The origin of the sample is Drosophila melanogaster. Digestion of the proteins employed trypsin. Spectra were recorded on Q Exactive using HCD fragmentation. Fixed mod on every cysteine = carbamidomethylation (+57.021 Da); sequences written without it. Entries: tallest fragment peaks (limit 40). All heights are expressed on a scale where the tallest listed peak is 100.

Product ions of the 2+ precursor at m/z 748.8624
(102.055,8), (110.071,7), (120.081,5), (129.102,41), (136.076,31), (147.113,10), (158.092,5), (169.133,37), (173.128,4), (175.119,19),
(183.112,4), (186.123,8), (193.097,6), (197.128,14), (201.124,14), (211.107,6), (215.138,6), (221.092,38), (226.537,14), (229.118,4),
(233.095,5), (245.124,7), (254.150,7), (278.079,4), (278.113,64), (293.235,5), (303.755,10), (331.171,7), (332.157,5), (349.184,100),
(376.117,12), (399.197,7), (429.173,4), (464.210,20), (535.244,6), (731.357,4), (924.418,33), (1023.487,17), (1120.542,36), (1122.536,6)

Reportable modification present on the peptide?
Yes, specifically deamidation on N12.

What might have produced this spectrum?
YGGVPVGGFQAN[Deamidated]SSR, near certain, 99%

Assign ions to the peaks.
349.184 -> y(3), 278.113 -> b(3), 221.092 -> b(2), 169.133 -> int(VP-CO), 1120.542 -> y(11), 924.418 -> y(9), 136.076 -> immonium Y, 464.210 -> y(4), 175.119 -> y(1), 1023.487 -> y(10), 197.128 -> int(VP), 254.150 -> int(GVP), 245.124 -> y(2)-NH3, 331.171 -> y(3)-H2O, 535.244 -> y(5), 193.097 -> a(2), 120.081 -> immonium F, 332.157 -> y(3)-NH3, 158.092 -> y(1)-NH3

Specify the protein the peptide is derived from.
Glycogen debranching enzyme (CG9485-RB, C7LAB1), residues 728 to 742 (not unique: other genes encoding it, 3).

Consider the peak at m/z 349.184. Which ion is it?
m/z 349.184 is labelled y(3), which refers to the last 3 residues (SSR), charge 1+.

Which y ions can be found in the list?
y1, y3, y4, y5, y9, y10 and y11.